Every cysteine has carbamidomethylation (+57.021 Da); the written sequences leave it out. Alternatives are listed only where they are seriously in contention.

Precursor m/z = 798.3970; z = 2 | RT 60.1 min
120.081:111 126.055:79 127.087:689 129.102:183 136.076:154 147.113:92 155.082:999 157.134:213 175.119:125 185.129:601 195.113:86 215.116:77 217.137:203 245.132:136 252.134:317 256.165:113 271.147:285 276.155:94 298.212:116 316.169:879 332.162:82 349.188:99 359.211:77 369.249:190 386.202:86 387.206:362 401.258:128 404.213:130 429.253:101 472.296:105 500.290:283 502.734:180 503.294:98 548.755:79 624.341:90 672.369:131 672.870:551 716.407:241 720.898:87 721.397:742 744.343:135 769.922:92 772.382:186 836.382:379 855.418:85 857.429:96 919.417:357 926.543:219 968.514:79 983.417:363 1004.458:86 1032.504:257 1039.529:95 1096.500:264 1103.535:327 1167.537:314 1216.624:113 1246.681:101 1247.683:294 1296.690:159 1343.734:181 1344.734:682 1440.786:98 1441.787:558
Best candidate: LAMLAIM(ox)GEM(ox)VQEK, very high
Organism: Ectocarpus siliculosus; Order not shown by the fragments: L1-A2, G8-V11
Peak annotations:
| m/z | ion |
|---|---|
| 129.10 | y1-H2O |
| 147.11 | y1 |
| 157.13 | a2 |
| 185.13 | b2 |
| 276.16 | y2 |
| 298.21 | int LAI |
| 316.17 | b3 |
| 332.16 | int AIM(ox) |
| 386.20 | y3-H2O |
| 387.21 | int AMLA |
| 401.26 | a4 |
| 404.21 | y3 |
| 429.25 | b4 |
| 472.30 | a5 |
| 500.29 | b5 |
| 548.76 | y9++ |
| 772.38 | y7-CH4SO |
| 836.38 | y7 |
| 919.42 | y8-CH4SO |
| 983.42 | y8 |
| 1032.50 | y9-CH4SO |
| 1096.50 | y9 |
| 1103.54 | y10-CH4SO |
| 1167.54 | y10 |
| 1216.62 | y11-CH4SO |
Looks chimeric with: GPPPPTGEAQYVILR (2+, m/z 797.93): b2 155.08, y1 175.12, b3 252.13, b4 349.19, y11 1246.68, y12 1343.73, y13 1440.79

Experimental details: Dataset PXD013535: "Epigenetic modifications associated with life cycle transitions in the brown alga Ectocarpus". Biological source: Ectocarpus siliculosus. Conditions of this sample: strain: Ec32; material: histones from isolated nuclei; extract: acid-extracted histones, SDS-PAGE gel band, protease digest. The enzyme used for digestion was trypsin. Peptides were fragmented with HCD and the spectra were recorded on Q Exactive HF-X.